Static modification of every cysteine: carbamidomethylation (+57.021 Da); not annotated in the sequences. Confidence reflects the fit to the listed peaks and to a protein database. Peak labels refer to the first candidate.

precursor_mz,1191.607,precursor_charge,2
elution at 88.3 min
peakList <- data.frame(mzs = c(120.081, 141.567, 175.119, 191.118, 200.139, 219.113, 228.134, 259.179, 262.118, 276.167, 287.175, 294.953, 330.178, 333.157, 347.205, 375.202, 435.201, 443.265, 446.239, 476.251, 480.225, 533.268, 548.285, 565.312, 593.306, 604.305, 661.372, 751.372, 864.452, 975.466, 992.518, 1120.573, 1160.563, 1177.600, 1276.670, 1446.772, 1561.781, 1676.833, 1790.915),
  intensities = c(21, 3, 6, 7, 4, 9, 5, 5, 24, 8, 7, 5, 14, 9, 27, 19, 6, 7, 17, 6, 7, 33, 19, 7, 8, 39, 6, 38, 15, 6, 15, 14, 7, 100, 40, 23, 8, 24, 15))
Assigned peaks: 175.12: y1 +R, 276.17: y2 +T, 347.21: y3 +A, 476.25: y4 +E, 533.27: y5 +G, 604.31: y6 +A, 751.37: y7 +F, 864.45: y8 +L, 992.52: y9 +Q, 1120.57: y10 +Q, 1177.60: y11 +G, 1276.67: y12 +V, 1446.77: y14 +GL, 1676.83: y16 +DD, 219.11: b2 +FA, 480.23: b4 +FN, 593.31: b5 +L, 330.18: y3-NH3, 1160.56: y11-NH3, 975.47: b9-H2O, 191.12: a2, 565.31: a5, 200.14: internal-NL-CO, 228.13: internal-NL, 262.12: internal-FN, 333.16: internal-AFN, 375.20: internal-FNL, 446.24: internal-AFNL, 120.08: F immonium
Best hit: FAFNLLDDGLVGQQLFAGEATR, probability 0.99
Theoretical neutral mass: 2381.2016 Da
Backbone bonds with an ion: 17 of 21
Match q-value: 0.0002
Protein match: 1,4-dihydroxy-2-naphthoyl-CoA synthase (menB, P9WNP5)
Protein's organism: Mycobacterium tuberculosis
Observed mass: 2381.199 Da

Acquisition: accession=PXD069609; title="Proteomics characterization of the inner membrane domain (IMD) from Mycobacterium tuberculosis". The biological source of the sample is Mycobacterium tuberculosis TBR27. Recorded for this sample: material: inner membrane domain fraction; medium: Middlebrook 7H9 with OADC. Digestion: trypsin. Spectra were acquired on Q Exactive.